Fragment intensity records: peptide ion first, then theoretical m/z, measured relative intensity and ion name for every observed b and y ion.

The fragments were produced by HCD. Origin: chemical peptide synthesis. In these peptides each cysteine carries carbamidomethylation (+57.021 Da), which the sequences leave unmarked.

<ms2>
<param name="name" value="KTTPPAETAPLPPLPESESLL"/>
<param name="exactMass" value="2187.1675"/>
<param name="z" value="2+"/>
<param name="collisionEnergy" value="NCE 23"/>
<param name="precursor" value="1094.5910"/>
<peakList>
  <p mz="331.198" intensity="9" ann="b3"/>
  <p mz="461.261" intensity="1" ann="y4"/>
  <p mz="548.293" intensity="2" ann="y5"/>
  <p mz="596.340" intensity="3" ann="b6"/>
  <p mz="602.832" intensity="2" ann="b12++"/>
  <p mz="707.901" intensity="2" ann="b14++"/>
  <p mz="725.383" intensity="5" ann="b7"/>
  <p mz="774.388" intensity="42" ann="y7"/>
  <p mz="820.948" intensity="3" ann="b16++"/>
  <p mz="826.430" intensity="5" ann="b8"/>
  <p mz="864.464" intensity="3" ann="b17++"/>
  <p mz="887.472" intensity="1" ann="y8"/>
  <p mz="897.468" intensity="28" ann="b9"/>
  <p mz="928.986" intensity="16" ann="b18++"/>
  <p mz="972.502" intensity="21" ann="b19++"/>
  <p mz="984.525" intensity="5" ann="y9"/>
  <p mz="994.520" intensity="2" ann="b10"/>
  <p mz="1029.044" intensity="19" ann="b20++"/>
  <p mz="1081.578" intensity="96" ann="y10"/>
  <p mz="1107.604" intensity="100" ann="b11"/>
  <p mz="1204.657" intensity="4" ann="b12"/>
  <p mz="1291.714" intensity="11" ann="y12"/>
  <p mz="1362.751" intensity="2" ann="y13"/>
  <p mz="1414.794" intensity="20" ann="b14"/>
</peakList>
</ms2>

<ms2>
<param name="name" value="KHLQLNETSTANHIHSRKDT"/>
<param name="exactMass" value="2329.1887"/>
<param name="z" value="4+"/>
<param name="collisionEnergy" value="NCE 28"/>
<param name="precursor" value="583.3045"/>
<peakList>
  <p mz="254.156" intensity="2" ann="b4++"/>
  <p mz="266.161" intensity="5" ann="b2"/>
  <p mz="310.698" intensity="5" ann="b5++"/>
  <p mz="367.719" intensity="8" ann="b6++"/>
  <p mz="372.193" intensity="3" ann="y6++"/>
  <p mz="379.245" intensity="8" ann="b3"/>
  <p mz="427.222" intensity="3" ann="y11+++"/>
  <p mz="428.735" intensity="2" ann="y7++"/>
  <p mz="432.240" intensity="26" ann="b7++"/>
  <p mz="456.232" intensity="7" ann="y12+++"/>
  <p mz="482.764" intensity="18" ann="b8++"/>
  <p mz="489.915" intensity="10" ann="y13+++"/>
  <p mz="497.265" intensity="3" ann="y8++"/>
  <p mz="507.304" intensity="7" ann="b4"/>
  <p mz="526.280" intensity="3" ann="b9++"/>
  <p mz="554.286" intensity="7" ann="y9++"/>
  <p mz="570.943" intensity="3" ann="y15+++"/>
  <p mz="589.805" intensity="21" ann="y10++"/>
  <p mz="606.321" intensity="5" ann="y5"/>
  <p mz="620.388" intensity="10" ann="b5"/>
  <p mz="640.329" intensity="39" ann="y11++"/>
  <p mz="651.324" intensity="3" ann="y17+++"/>
  <p mz="683.845" intensity="100" ann="y12++"/>
  <p mz="689.019" intensity="2" ann="y18+++"/>
  <p mz="734.369" intensity="71" ann="y13++"/>
  <p mz="734.705" intensity="3" ann="y19+++"/>
  <p mz="743.379" intensity="11" ann="y6"/>
  <p mz="798.890" intensity="25" ann="y14++"/>
  <p mz="855.911" intensity="11" ann="y15++"/>
  <p mz="863.473" intensity="8" ann="b7"/>
  <p mz="912.453" intensity="3" ann="y16++"/>
</peakList>
</ms2>

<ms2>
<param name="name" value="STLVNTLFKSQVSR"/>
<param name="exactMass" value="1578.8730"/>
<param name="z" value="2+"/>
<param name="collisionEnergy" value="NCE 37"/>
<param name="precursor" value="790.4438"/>
<peakList>
  <p mz="175.119" intensity="34" ann="y1"/>
  <p mz="189.087" intensity="36" ann="b2"/>
  <p mz="262.151" intensity="12" ann="y2"/>
  <p mz="302.171" intensity="31" ann="b3"/>
  <p mz="361.219" intensity="10" ann="y3"/>
  <p mz="401.239" intensity="9" ann="b4"/>
  <p mz="426.240" intensity="8" ann="y7++"/>
  <p mz="489.278" intensity="9" ann="y4"/>
  <p mz="533.306" intensity="4" ann="y9++"/>
  <p mz="576.310" intensity="48" ann="y5"/>
  <p mz="590.328" intensity="10" ann="y10++"/>
  <p mz="639.862" intensity="12" ann="y11++"/>
  <p mz="704.405" intensity="45" ann="y6"/>
  <p mz="851.473" intensity="87" ann="y7"/>
  <p mz="964.557" intensity="55" ann="y8"/>
  <p mz="1065.605" intensity="42" ann="y9"/>
  <p mz="1179.648" intensity="100" ann="y10"/>
  <p mz="1278.716" intensity="32" ann="y11"/>
  <p mz="1391.801" intensity="6" ann="y12"/>
</peakList>
</ms2>

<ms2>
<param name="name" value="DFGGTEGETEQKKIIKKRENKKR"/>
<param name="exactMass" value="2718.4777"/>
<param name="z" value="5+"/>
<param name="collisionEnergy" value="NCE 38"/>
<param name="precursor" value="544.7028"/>
<peakList>
  <p mz="175.119" intensity="67" ann="y1"/>
  <p mz="263.103" intensity="18" ann="b2"/>
  <p mz="303.214" intensity="4" ann="y2"/>
  <p mz="320.124" intensity="3" ann="b3"/>
  <p mz="479.799" intensity="13" ann="y7++"/>
  <p mz="480.988" intensity="4" ann="y11+++"/>
  <p mz="523.686" intensity="4" ann="y12+++"/>
  <p mz="543.846" intensity="23" ann="y8++"/>
  <p mz="545.274" intensity="9" ann="b15+++"/>
  <p mz="545.352" intensity="4" ann="y4"/>
  <p mz="566.372" intensity="9" ann="y13+++"/>
  <p mz="600.388" intensity="37" ann="y9++"/>
  <p mz="609.386" intensity="14" ann="y14+++"/>
  <p mz="643.069" intensity="37" ann="y15+++"/>
  <p mz="656.930" intensity="49" ann="y10++"/>
  <p mz="674.394" intensity="9" ann="y5"/>
  <p mz="686.083" intensity="10" ann="y16+++"/>
  <p mz="705.090" intensity="100" ann="y17+++"/>
  <p mz="720.978" intensity="58" ann="y11++"/>
  <p mz="748.104" intensity="38" ann="y18+++"/>
  <p mz="785.025" intensity="37" ann="y12++"/>
  <p mz="849.055" intensity="22" ann="y13++"/>
  <p mz="913.576" intensity="10" ann="y14++"/>
  <p mz="964.100" intensity="12" ann="y15++"/>
  <p mz="1057.132" intensity="4" ann="y17++"/>
</peakList>
</ms2>

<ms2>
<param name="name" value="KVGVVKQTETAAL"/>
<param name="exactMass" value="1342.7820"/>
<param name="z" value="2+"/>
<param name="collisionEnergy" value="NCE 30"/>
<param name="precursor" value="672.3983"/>
<peakList>
  <p mz="132.102" intensity="26" ann="y1"/>
  <p mz="203.139" intensity="57" ann="y2"/>
  <p mz="228.171" intensity="28" ann="b2"/>
  <p mz="274.176" intensity="9" ann="y3"/>
  <p mz="285.192" intensity="7" ann="b3"/>
  <p mz="384.261" intensity="43" ann="b4"/>
  <p mz="420.769" intensity="7" ann="b8++"/>
  <p mz="483.329" intensity="70" ann="b5"/>
  <p mz="485.290" intensity="7" ann="b9++"/>
  <p mz="535.814" intensity="28" ann="b10++"/>
  <p mz="571.332" intensity="78" ann="b11++"/>
  <p mz="606.851" intensity="100" ann="b12++"/>
  <p mz="611.424" intensity="10" ann="b6"/>
  <p mz="739.482" intensity="13" ann="b7"/>
  <p mz="840.530" intensity="7" ann="b8"/>
  <p mz="861.468" intensity="17" ann="y8"/>
  <p mz="960.536" intensity="20" ann="y9"/>
  <p mz="969.573" intensity="26" ann="b9"/>
  <p mz="1070.620" intensity="19" ann="b10"/>
  <p mz="1116.626" intensity="36" ann="y11"/>
  <p mz="1141.658" intensity="29" ann="b11"/>
  <p mz="1212.695" intensity="7" ann="b12"/>
  <p mz="1215.694" intensity="9" ann="y12"/>
</peakList>
</ms2>

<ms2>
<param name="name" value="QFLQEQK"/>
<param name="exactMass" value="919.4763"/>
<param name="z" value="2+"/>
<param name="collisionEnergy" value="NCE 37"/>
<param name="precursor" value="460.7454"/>
<peakList>
  <p mz="147.113" intensity="100" ann="y1"/>
  <p mz="275.171" intensity="59" ann="y2"/>
  <p mz="276.134" intensity="10" ann="b2"/>
  <p mz="389.218" intensity="22" ann="b3"/>
  <p mz="404.214" intensity="39" ann="y3"/>
  <p mz="532.273" intensity="43" ann="y4"/>
  <p mz="645.357" intensity="84" ann="y5"/>
  <p mz="774.378" intensity="4" ann="b6"/>
  <p mz="792.425" intensity="12" ann="y6"/>
</peakList>
</ms2>

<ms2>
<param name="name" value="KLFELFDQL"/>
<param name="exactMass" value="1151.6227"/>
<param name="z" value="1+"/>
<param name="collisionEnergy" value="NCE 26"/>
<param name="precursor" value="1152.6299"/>
<peakList>
  <p mz="260.160" intensity="2" ann="y2"/>
  <p mz="375.187" intensity="2" ann="y3"/>
  <p mz="389.255" intensity="4" ann="b3"/>
  <p mz="518.297" intensity="19" ann="b4"/>
  <p mz="522.256" intensity="4" ann="y4"/>
  <p mz="631.381" intensity="54" ann="b5"/>
  <p mz="635.340" intensity="6" ann="y5"/>
  <p mz="764.383" intensity="6" ann="y6"/>
  <p mz="778.450" intensity="61" ann="b6"/>
  <p mz="893.477" intensity="100" ann="b7"/>
  <p mz="911.451" intensity="10" ann="y7"/>
  <p mz="1021.535" intensity="92" ann="b8"/>
  <p mz="1024.535" intensity="5" ann="y8"/>
</peakList>
</ms2>

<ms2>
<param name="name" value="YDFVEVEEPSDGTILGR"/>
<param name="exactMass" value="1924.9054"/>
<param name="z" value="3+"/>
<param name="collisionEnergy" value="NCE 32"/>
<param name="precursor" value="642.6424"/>
<peakList>
  <p mz="175.119" intensity="10" ann="y1"/>
  <p mz="232.140" intensity="19" ann="y2"/>
  <p mz="279.098" intensity="68" ann="b2"/>
  <p mz="345.224" intensity="22" ann="y3"/>
  <p mz="426.166" intensity="37" ann="b3"/>
  <p mz="458.248" intensity="12" ann="y9++"/>
  <p mz="458.309" intensity="12" ann="y4"/>
  <p mz="525.234" intensity="5" ann="b4"/>
  <p mz="559.356" intensity="7" ann="y5"/>
  <p mz="587.291" intensity="2" ann="y11++"/>
  <p mz="616.378" intensity="51" ann="y6"/>
  <p mz="654.277" intensity="11" ann="b5"/>
  <p mz="731.405" intensity="4" ann="y7"/>
  <p mz="753.345" intensity="5" ann="b6"/>
  <p mz="818.437" intensity="16" ann="y8"/>
  <p mz="882.388" intensity="2" ann="b7"/>
  <p mz="915.489" intensity="100" ann="y9"/>
  <p mz="1044.532" intensity="15" ann="y10"/>
  <p mz="1173.575" intensity="16" ann="y11"/>
  <p mz="1272.643" intensity="6" ann="y12"/>
  <p mz="1401.686" intensity="2" ann="y13"/>
</peakList>
</ms2>

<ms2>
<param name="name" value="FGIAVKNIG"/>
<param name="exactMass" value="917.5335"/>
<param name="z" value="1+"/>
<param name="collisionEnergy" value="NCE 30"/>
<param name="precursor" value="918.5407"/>
<peakList>
  <p mz="205.097" intensity="7" ann="b2"/>
  <p mz="318.181" intensity="69" ann="b3"/>
  <p mz="389.218" intensity="100" ann="b4"/>
  <p mz="431.261" intensity="84" ann="y4"/>
  <p mz="488.287" intensity="50" ann="b5"/>
  <p mz="530.330" intensity="22" ann="y5"/>
  <p mz="601.367" intensity="15" ann="y6"/>
  <p mz="616.382" intensity="15" ann="b6"/>
  <p mz="730.425" intensity="76" ann="b7"/>
  <p mz="843.509" intensity="75" ann="b8"/>
</peakList>
</ms2>

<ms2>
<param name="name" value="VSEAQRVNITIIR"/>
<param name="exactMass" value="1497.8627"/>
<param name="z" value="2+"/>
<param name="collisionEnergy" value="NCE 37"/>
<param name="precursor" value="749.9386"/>
<peakList>
  <p mz="175.119" intensity="100" ann="y1"/>
  <p mz="187.108" intensity="15" ann="b2"/>
  <p mz="288.203" intensity="11" ann="y2"/>
  <p mz="316.150" intensity="9" ann="b3"/>
  <p mz="387.187" intensity="10" ann="b4"/>
  <p mz="401.287" intensity="10" ann="y3"/>
  <p mz="442.733" intensity="10" ann="b8++"/>
  <p mz="492.819" intensity="5" ann="y8++"/>
  <p mz="499.275" intensity="5" ann="b9++"/>
  <p mz="502.335" intensity="19" ann="y4"/>
  <p mz="549.799" intensity="7" ann="b10++"/>
  <p mz="556.849" intensity="4" ann="y9++"/>
  <p mz="592.367" intensity="57" ann="y10++"/>
  <p mz="606.341" intensity="1" ann="b11++"/>
  <p mz="615.419" intensity="9" ann="y5"/>
  <p mz="656.888" intensity="2" ann="y11++"/>
  <p mz="671.347" intensity="14" ann="b6"/>
  <p mz="700.404" intensity="7" ann="y12++"/>
  <p mz="729.462" intensity="44" ann="y6"/>
  <p mz="770.416" intensity="5" ann="b7"/>
  <p mz="828.530" intensity="48" ann="y7"/>
  <p mz="884.458" intensity="18" ann="b8"/>
  <p mz="997.543" intensity="9" ann="b9"/>
  <p mz="1098.590" intensity="24" ann="b10"/>
  <p mz="1211.674" intensity="24" ann="b11"/>
  <p mz="1324.758" intensity="16" ann="b12"/>
</peakList>
</ms2>

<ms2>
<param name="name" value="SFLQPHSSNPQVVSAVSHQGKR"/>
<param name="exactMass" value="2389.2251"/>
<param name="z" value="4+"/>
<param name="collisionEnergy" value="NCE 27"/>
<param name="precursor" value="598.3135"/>
<peakList>
  <p mz="235.108" intensity="50" ann="b2"/>
  <p mz="464.928" intensity="62" ann="y13+++"/>
  <p mz="485.265" intensity="25" ann="y9++"/>
  <p mz="534.799" intensity="50" ann="y10++"/>
  <p mz="584.333" intensity="50" ann="y11++"/>
  <p mz="639.001" intensity="100" ann="y18+++"/>
  <p mz="696.889" intensity="25" ann="y13++"/>
  <p mz="719.382" intensity="75" ann="y20+++"/>
  <p mz="797.426" intensity="12" ann="y15++"/>
  <p mz="957.998" intensity="25" ann="y18++"/>
  <p mz="998.469" intensity="25" ann="b9"/>
</peakList>
</ms2>

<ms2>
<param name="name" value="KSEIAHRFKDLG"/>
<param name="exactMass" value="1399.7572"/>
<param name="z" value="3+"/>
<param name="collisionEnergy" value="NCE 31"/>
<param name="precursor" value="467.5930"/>
<peakList>
  <p mz="173.092" intensity="2" ann="b3++"/>
  <p mz="189.123" intensity="8" ann="y2"/>
  <p mz="216.134" intensity="1" ann="b2"/>
  <p mz="432.245" intensity="3" ann="y4"/>
  <p mz="436.741" intensity="6" ann="y7++"/>
  <p mz="458.261" intensity="2" ann="b4"/>
  <p mz="472.259" intensity="9" ann="y8++"/>
  <p mz="485.267" intensity="9" ann="b8++"/>
  <p mz="528.801" intensity="14" ann="y9++"/>
  <p mz="529.298" intensity="12" ann="b5"/>
  <p mz="549.314" intensity="3" ann="b9++"/>
  <p mz="579.314" intensity="2" ann="y5"/>
  <p mz="593.322" intensity="14" ann="y10++"/>
  <p mz="606.828" intensity="10" ann="b10++"/>
  <p mz="636.838" intensity="100" ann="y11++"/>
  <p mz="735.415" intensity="6" ann="y6"/>
  <p mz="872.474" intensity="8" ann="y7"/>
  <p mz="943.511" intensity="9" ann="y8"/>
  <p mz="969.526" intensity="3" ann="b8"/>
  <p mz="1056.595" intensity="2" ann="y9"/>
</peakList>
</ms2>

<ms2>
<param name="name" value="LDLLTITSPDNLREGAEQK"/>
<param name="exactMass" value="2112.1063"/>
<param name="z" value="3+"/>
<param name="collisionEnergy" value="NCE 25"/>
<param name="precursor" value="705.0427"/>
<peakList>
  <p mz="147.113" intensity="1" ann="y1"/>
  <p mz="229.118" intensity="10" ann="b2"/>
  <p mz="275.171" intensity="3" ann="y2"/>
  <p mz="342.202" intensity="35" ann="b3"/>
  <p mz="455.286" intensity="7" ann="b4"/>
  <p mz="522.775" intensity="2" ann="y9++"/>
  <p mz="556.334" intensity="7" ann="b5"/>
  <p mz="628.815" intensity="16" ann="y11++"/>
  <p mz="669.418" intensity="2" ann="b6"/>
  <p mz="672.331" intensity="26" ann="y12++"/>
  <p mz="722.855" intensity="70" ann="y13++"/>
  <p mz="779.397" intensity="48" ann="y14++"/>
  <p mz="829.921" intensity="100" ann="y15++"/>
  <p mz="886.463" intensity="29" ann="y16++"/>
  <p mz="943.005" intensity="7" ann="y17++"/>
  <p mz="1000.518" intensity="5" ann="y18++"/>
  <p mz="1044.543" intensity="1" ann="y9"/>
  <p mz="1256.623" intensity="4" ann="y11"/>
  <p mz="1444.703" intensity="2" ann="y13"/>
</peakList>
</ms2>

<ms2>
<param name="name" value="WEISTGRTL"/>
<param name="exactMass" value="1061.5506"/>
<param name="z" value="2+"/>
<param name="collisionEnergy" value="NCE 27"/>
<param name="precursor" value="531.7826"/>
<peakList>
  <p mz="233.150" intensity="2" ann="y2"/>
  <p mz="316.129" intensity="56" ann="b2"/>
  <p mz="429.213" intensity="5" ann="b3"/>
  <p mz="446.272" intensity="11" ann="y4"/>
  <p mz="547.320" intensity="14" ann="y5"/>
  <p mz="634.352" intensity="66" ann="y6"/>
  <p mz="747.436" intensity="100" ann="y7"/>
  <p mz="876.479" intensity="26" ann="y8"/>
</peakList>
</ms2>